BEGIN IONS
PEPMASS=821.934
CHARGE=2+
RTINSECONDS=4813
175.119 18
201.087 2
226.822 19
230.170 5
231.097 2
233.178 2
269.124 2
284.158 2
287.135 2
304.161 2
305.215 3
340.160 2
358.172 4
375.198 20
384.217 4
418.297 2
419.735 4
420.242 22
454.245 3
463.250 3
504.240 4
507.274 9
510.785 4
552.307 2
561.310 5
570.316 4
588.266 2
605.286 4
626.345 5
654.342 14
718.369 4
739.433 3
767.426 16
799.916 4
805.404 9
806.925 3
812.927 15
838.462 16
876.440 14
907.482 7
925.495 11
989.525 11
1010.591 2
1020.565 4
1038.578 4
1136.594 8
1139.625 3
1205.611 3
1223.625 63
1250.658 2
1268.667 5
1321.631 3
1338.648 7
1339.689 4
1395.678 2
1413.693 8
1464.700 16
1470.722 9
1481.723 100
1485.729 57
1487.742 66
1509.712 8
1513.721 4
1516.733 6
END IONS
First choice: [+304.2071]-DSFLASLTEAER (0.99)
Bond coverage: 11 of 11
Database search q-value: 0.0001
Observed mass: 1641.853 Da
Annotated peaks: 175.119 [y1], 201.087 [internal EA], 231.097 [internal TE], 287.135 [y2-NH3], 304.161 [y2], 305.215 [intact tag], 358.172 [y3-NH3], 375.198 [y3], 420.242 [b1], 504.240 [y4], 507.274 [b2], 588.266 [y5-NH3], 605.286 [y5], 626.345 [a3], 654.342 [b3], 718.369 [y6], 739.433 [a4], 767.426 [b4], 805.404 [y7], 812.927 [prec-H2O²⁺], 838.462 [b5], 876.440 [y8], 907.482 [b6-H2O], 925.495 [b6], 989.525 [y9], 1020.565 [b7-H2O], 1038.578 [b7], 1136.594 [y10], 1139.625 [b8], 1205.611 [y11-H2O], 1223.625 [y11], 1250.658 [b9-H2O], 1268.667 [b9]

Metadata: Digested with trypsin. The data come from Orbitrap Fusion Lumos.